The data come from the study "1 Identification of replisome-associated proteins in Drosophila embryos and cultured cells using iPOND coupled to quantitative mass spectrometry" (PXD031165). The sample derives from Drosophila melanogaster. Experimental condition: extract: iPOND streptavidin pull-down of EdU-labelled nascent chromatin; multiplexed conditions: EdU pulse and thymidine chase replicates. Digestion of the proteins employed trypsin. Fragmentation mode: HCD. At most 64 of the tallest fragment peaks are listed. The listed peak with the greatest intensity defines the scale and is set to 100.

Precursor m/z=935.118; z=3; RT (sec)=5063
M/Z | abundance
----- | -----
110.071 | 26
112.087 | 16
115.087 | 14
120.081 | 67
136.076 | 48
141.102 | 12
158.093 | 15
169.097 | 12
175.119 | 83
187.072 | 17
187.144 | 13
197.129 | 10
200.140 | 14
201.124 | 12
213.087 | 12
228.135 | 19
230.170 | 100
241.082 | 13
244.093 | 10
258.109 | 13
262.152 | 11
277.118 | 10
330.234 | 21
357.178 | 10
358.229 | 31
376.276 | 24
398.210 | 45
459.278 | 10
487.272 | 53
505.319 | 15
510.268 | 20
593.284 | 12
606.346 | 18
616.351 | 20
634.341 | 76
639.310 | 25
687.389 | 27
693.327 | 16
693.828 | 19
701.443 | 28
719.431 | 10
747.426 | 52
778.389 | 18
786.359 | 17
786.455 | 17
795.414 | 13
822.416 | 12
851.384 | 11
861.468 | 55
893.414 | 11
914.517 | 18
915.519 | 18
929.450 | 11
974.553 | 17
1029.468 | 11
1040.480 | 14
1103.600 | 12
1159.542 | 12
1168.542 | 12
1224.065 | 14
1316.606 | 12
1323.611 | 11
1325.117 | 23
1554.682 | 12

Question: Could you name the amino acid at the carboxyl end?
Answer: Residue: arginine (R).

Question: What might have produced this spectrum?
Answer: (tmt)-QEFINLEEGEAEQFDREFTSR (99%)

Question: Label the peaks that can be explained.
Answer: 112.087: imm(R-NH3); 120.081: imm(F); 158.093: y1-NH3; 175.119: y1; 187.072: int. EG; 200.140: int. IN-CO; 228.135: int. IN; 230.170: intact tag; 258.109: int. EQ; 262.152: y2; 277.118: int. EF; 330.234: a1; 357.178: int. NLE; 358.229: b1; 398.210: y6^2+; 459.278: a2; 487.272: b2; 510.268: y4; 593.284: y9^2+; 606.346: a3; 634.341: b3; 639.310: y5; 693.327: y11^2+; 693.828: y11^2+ isotope; 719.431: a4; 747.426: b4; 778.389: y6-NH3; 786.359: y13^2+; 795.414: y6; 861.468: b5; 893.414: y7-NH3; 929.450: precursor-NH3^3+; 974.553: b6; 1040.480: y8-NH3; 1103.600: b7; 1168.542: y9-NH3; 1554.682: y13-NH3

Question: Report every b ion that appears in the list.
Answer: b1, b2, b3, b4, b5, b6 and b7.